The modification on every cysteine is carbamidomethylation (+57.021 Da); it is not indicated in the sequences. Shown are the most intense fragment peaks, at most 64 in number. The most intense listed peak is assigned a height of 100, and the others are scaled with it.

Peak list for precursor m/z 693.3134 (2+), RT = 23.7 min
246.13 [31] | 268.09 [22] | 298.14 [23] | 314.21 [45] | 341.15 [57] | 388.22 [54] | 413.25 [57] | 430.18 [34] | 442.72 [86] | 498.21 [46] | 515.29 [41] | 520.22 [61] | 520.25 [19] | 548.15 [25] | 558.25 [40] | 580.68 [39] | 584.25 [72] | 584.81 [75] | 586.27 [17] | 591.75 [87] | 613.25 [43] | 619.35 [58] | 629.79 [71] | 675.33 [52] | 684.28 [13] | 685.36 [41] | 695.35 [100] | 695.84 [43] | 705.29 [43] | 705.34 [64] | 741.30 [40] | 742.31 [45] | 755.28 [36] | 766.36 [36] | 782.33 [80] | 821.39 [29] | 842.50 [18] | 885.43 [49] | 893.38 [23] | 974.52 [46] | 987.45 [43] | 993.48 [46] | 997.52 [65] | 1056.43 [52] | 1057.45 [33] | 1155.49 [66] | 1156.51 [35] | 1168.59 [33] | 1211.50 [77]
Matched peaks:
498.21 y3 +CYR
613.25 y4 +D
741.30 y5 +Q
1056.43 y8 +DTV
1155.49 y9 +V
1211.50 b10
520.22 y8-NH3++
Likeliest peptide: VMVDTVQDCYR
Match probability: 99%
Modifications: only the fixed ones; Monoisotopic mass: 1384.6115 Da; Error: +0.5 ppm; Protein match: GTP pyrophosphokinase rsh (rsh, Q57E90); Measured neutral mass: 1384.612 Da; Residues whose order the peaks leave open: V1-M2, D4-V6, C9-Y10

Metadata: Sample origin: Brucella abortus. The study characterises Mpc, a lipid transport complex with homology to the Mla and Pqi systems, in Brucella abortus, looking at its roles in envelope stress tolerance, macrophage survival and outer membrane vesicle lipid composition. This proteomics dataset is a Strep-tag pull-down of MpcA from a strain carrying chromosomal MpcA-StrepTag, used to identify its interaction partners. Recorded for this sample: material: cell lysate; extract: Strep-tag affinity pull-down of MpcA (MagStrep XT beads). The enzyme used for digestion was trypsin. Which instrument? timsTOF Pro.